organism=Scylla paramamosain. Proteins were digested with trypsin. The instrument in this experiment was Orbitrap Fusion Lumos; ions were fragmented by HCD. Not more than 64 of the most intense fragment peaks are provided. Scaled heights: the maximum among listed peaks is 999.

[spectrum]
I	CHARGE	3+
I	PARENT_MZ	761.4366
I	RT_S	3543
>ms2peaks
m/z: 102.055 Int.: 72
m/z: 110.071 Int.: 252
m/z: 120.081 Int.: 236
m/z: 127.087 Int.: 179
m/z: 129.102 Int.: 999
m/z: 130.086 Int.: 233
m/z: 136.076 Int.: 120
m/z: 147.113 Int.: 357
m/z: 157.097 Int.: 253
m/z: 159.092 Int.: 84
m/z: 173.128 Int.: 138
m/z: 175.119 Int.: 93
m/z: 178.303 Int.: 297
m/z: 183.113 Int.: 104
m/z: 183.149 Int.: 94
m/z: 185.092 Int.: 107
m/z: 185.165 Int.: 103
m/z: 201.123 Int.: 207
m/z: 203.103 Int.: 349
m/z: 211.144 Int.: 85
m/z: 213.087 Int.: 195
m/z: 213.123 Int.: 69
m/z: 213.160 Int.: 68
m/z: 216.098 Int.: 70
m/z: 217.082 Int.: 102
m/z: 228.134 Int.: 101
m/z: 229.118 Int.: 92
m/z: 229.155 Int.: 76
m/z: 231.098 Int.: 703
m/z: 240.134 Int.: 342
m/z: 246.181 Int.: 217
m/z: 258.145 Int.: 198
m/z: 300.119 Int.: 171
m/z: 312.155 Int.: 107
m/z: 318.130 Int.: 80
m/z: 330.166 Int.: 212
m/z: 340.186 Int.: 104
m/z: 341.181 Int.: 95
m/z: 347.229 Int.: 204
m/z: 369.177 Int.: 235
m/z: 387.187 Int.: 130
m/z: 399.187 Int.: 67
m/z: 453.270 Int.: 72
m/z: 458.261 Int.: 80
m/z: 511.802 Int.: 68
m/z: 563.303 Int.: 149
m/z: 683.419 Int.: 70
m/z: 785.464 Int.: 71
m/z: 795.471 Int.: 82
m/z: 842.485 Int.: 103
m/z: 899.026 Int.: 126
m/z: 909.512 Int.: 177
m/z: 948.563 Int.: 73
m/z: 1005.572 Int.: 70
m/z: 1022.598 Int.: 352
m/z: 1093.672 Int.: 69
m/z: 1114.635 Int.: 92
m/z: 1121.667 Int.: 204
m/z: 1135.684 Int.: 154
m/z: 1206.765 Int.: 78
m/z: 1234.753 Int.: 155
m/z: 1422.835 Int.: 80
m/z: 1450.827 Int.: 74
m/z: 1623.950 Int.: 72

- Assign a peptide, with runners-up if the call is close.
  GVTEVLNTVVRPIEIVSETVK 0.99

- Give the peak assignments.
  E immonium = 102.055, a2 = 129.102, y1-NH3 = 130.086, y1 = 147.113, b2 = 157.097, y2-NH3 = 229.155, b3-H2O = 240.134, y2 = 246.181, b3 = 258.145, internal-SET-H2O = 300.119, internal-VTE-H2O = 312.155, internal-SET = 318.130, internal-VTE = 330.166, internal-PIE = 340.186, y3 = 347.229, b4-H2O = 369.177, b4 = 387.187, internal-PIEI = 453.270, y4-H2O = 458.261, y5 = 563.303, y14²⁺ = 785.464, y15²⁺ = 842.485, y16²⁺ = 899.026, y17²⁺ = 948.563, y10 = 1114.635